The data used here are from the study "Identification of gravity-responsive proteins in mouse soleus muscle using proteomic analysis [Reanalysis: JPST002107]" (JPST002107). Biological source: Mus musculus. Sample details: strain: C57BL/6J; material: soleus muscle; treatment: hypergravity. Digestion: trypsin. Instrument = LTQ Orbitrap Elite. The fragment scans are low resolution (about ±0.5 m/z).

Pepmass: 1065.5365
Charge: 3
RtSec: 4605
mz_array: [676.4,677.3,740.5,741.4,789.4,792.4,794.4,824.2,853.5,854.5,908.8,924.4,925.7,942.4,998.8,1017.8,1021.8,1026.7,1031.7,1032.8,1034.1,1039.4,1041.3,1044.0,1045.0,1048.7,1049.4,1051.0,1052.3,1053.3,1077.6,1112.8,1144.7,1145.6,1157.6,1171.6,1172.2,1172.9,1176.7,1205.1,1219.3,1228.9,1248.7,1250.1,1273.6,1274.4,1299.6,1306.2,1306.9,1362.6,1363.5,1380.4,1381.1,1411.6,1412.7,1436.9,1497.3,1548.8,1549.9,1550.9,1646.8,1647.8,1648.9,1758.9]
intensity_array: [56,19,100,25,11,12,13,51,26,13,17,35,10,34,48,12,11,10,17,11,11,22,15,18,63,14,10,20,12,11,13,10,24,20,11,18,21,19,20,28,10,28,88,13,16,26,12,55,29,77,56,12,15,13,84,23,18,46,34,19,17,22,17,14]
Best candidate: TTGIVLDSGDGVT(-h2o)HNVPIYEGYALPHAIM(ox)R
Confidence: very low
Other contenders: TTGIVLD(-h2o)SGDGVTHNVPIYEGYALPHAIM(ox)R (very low); TTGIVLDSGD(-h2o)GVTHNVPIYEGYALPHAIM(ox)R (very low)
The doubt is over which residue is modified.
Measured neutral mass: 3193.588 Da
Fragment matches, taking the likeliest candidate: 740.5 y6, 853.5 y7, 924.4 y8, 1144.7 y10, 1273.6 y11, 1436.9 y12, 1646.8 y14, 1362.6 y25(2+), 908.8 y25(3+), 1411.6 y26(2+), 1548.8 b16, 1758.9 b18, 1171.6 b23(2+), 1381.1 b27(2+), 1219.3 b24-18(2+), 741.4 y6+i, 854.5 y7+i, 1145.6 y10+i